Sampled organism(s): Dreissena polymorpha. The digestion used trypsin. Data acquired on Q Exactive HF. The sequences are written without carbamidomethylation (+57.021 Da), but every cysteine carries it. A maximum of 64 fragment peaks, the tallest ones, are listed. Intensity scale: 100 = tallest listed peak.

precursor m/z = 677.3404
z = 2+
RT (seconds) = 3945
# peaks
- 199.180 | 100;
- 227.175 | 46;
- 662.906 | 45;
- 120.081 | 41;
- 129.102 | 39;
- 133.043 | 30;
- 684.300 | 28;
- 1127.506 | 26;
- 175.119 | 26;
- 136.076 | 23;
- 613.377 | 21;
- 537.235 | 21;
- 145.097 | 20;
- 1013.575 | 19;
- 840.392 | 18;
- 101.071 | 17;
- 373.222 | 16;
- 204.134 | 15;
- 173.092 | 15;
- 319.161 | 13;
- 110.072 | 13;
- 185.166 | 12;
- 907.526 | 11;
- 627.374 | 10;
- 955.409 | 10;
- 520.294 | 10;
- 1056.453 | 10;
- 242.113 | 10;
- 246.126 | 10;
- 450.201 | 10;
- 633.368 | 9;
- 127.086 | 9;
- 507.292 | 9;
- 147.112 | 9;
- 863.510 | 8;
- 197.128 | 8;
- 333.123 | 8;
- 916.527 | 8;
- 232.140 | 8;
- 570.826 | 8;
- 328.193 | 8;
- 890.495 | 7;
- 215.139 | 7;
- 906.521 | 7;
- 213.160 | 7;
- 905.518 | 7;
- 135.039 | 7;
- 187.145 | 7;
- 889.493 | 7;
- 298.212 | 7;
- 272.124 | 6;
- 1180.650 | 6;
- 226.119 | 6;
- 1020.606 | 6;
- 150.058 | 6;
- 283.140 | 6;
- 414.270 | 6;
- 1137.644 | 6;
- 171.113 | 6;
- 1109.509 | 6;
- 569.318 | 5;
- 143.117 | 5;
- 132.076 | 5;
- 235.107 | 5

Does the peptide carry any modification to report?
No, none.

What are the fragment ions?
147.112 y1 +K
204.134 y2 +G
319.161 y3 +D
450.201 y4 +M
537.235 y5 +S
684.300 y6 +F
840.392 y8 +GV
955.409 y9 +D
1127.506 y11 +AT
227.175 b2 +LI
298.212 b3 +A
129.102 y1-18
199.180 a2
272.124 internal DGV
120.081 immonium F

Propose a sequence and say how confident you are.
* LIATDGVFSMDGK (99%)